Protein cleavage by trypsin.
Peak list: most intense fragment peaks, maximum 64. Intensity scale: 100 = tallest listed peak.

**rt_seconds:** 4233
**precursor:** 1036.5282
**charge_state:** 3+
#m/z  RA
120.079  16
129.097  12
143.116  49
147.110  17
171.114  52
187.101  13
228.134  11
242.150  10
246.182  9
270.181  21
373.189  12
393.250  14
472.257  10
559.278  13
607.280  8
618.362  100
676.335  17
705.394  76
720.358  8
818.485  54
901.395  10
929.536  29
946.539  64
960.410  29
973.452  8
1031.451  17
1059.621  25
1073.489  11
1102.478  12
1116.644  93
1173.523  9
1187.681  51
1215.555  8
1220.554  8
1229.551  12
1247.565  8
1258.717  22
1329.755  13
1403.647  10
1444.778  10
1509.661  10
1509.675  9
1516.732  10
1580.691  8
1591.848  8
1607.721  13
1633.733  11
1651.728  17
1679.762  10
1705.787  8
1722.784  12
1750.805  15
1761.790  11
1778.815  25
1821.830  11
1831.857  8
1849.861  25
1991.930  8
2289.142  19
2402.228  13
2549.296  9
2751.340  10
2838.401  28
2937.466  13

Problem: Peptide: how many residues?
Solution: The peptide is 30 residues long.

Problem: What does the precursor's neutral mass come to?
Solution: Taking the proton mass 1.00728 off the m/z and then multiplying by 3 gives 3106.563 Da.

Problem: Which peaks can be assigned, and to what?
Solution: {"imm F": 120.079, "a2": 143.116, "y1": 147.110, "b2": 171.114, "int. IQ": 242.150, "y2": 246.182, "b3": 270.181, "int. PQF": 373.189, "y3": 393.250, "int. PQFV": 472.257, "b6": 559.278, "y5": 618.362, "y6": 705.394, "y7": 818.485, "y8": 946.539, "y9": 1059.621, "y10": 1116.644, "y11": 1187.681, "y12": 1258.717, "y13": 1329.755, "b14": 1403.647, "y14": 1444.778, "b15": 1516.732, "y15": 1591.848, "b17": 1778.815, "b18-H2O": 1831.857, "b18": 1849.861, "b20": 1991.930, "y22": 2289.142, "y23": 2402.228, "y24": 2549.296, "y27": 2838.401, "y28": 2937.466}

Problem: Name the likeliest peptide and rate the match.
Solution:
#1 AVVSSDFLGDTHSSIFDAAAGIQLSPQFVK (99%)